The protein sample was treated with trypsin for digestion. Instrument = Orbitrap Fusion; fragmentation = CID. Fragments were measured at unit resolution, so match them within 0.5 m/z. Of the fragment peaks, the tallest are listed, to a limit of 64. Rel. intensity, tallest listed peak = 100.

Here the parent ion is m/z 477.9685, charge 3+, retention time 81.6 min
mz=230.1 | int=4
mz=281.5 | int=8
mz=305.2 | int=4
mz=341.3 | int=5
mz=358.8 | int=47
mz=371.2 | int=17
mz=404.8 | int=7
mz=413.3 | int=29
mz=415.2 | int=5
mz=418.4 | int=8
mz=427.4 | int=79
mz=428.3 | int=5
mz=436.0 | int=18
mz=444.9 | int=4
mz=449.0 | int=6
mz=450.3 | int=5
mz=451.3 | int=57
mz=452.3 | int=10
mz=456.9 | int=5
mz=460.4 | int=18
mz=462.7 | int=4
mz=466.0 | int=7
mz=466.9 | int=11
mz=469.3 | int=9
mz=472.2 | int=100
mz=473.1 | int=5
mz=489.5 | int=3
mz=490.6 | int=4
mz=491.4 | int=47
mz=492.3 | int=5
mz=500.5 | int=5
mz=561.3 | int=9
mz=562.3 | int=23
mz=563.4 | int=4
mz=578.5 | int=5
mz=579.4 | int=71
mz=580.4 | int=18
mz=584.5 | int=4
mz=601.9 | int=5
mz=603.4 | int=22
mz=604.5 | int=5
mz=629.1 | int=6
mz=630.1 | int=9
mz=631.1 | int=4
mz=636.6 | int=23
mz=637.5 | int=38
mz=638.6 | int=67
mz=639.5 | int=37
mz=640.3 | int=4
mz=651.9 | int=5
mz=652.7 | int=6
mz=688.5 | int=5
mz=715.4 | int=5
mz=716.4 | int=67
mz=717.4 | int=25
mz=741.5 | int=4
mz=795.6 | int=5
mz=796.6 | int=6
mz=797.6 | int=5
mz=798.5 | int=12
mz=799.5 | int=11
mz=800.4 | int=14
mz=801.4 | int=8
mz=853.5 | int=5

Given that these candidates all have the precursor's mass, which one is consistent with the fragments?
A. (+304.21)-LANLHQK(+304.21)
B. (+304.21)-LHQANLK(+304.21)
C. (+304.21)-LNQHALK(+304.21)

(+304.21)-LANLHQK(+304.21), listed as A. The b and y ions that match come to 12 for A, 3 for B and 4 for C.

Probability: 0.99
Ion assignments: 427.4 = b5++; 579.4 = y2; 716.4 = y3; 451.3 = y1; 358.8 = b4++; 491.4 = b6++; 717.4 = y3 iso1; 562.3 = y2-NH3; 603.4 = b3; 580.4 = y2 iso1; 452.3 = y1 iso1; 561.3 = y2-H2O; 415.2 = y4++; 604.5 = b3 iso1; 853.5 = b5; 563.4 = y2-NH3 iso1